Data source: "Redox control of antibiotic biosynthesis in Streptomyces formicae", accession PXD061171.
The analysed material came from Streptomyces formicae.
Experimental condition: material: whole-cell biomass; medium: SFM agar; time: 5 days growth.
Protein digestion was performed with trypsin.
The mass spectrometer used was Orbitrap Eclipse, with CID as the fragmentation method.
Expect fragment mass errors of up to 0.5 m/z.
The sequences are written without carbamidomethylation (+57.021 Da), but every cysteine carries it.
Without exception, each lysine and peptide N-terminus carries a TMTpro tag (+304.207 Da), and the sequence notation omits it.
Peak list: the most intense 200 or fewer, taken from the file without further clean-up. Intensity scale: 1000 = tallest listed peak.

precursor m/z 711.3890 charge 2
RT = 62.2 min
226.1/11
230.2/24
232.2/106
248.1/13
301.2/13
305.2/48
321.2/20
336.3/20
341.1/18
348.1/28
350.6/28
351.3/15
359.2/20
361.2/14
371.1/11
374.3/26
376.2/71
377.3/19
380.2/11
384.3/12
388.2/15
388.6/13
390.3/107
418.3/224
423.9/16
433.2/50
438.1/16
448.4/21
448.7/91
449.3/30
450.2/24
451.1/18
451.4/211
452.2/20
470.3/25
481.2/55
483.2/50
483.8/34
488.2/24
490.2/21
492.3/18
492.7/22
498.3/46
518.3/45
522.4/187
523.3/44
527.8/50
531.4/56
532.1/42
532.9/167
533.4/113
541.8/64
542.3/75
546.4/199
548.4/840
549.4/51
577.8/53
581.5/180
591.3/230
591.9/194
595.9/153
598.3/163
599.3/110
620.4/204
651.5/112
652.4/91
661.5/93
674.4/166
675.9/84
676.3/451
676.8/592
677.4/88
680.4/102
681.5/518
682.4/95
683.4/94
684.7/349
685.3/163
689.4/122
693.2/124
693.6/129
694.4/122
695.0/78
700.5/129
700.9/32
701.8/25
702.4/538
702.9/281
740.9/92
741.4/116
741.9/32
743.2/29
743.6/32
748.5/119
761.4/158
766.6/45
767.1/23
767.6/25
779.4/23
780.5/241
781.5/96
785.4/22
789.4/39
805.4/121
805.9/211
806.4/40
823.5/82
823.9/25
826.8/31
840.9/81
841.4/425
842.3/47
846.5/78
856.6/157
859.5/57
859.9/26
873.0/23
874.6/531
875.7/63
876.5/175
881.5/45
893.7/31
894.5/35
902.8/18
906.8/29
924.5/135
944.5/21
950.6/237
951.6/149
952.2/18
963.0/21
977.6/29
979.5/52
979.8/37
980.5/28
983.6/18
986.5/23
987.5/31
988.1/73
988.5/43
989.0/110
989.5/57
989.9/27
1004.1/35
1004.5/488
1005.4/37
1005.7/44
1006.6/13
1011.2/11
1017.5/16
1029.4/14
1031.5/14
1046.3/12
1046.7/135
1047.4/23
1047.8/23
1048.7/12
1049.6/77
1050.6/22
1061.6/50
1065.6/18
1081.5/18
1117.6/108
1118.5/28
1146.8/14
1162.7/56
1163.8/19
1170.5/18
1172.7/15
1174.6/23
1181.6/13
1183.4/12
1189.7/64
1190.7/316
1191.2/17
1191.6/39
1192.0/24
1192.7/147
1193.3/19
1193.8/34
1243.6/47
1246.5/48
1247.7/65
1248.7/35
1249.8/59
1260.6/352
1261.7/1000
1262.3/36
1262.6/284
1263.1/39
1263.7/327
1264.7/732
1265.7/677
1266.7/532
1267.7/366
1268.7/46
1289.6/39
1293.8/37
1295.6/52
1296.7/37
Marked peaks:
232.2 y2 +GR
498.3 y4 +HE
841.4 y7 +ELT
1004.5 y8 +Y
418.3 b1 +L
581.5 b2 +Y
823.5 b4 +EL
924.5 b5 +T
1061.6 b6 +H
1190.7 b7 +E
1247.7 b8 +G
986.5 y8-H2O
987.5 y8-NH3
805.4 b4-H2O
390.3 a1
702.4 precursor-H2O^2
842.3 y7 iso1
1005.4 y8 iso1
1248.7 b8 iso1
Suggested sequence: LYELTHEGR (99%)
Calculated monoisotopic mass: 1420.7635 Da; Error: -0.1 ppm; Bond coverage: 7 of 8; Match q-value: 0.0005; Protein: Rifampin monooxygenase (KY5_0184, A0A291Q0U3); Protein's organism: Streptomyces formicae; Order not fixed by the main ion series: E3-L4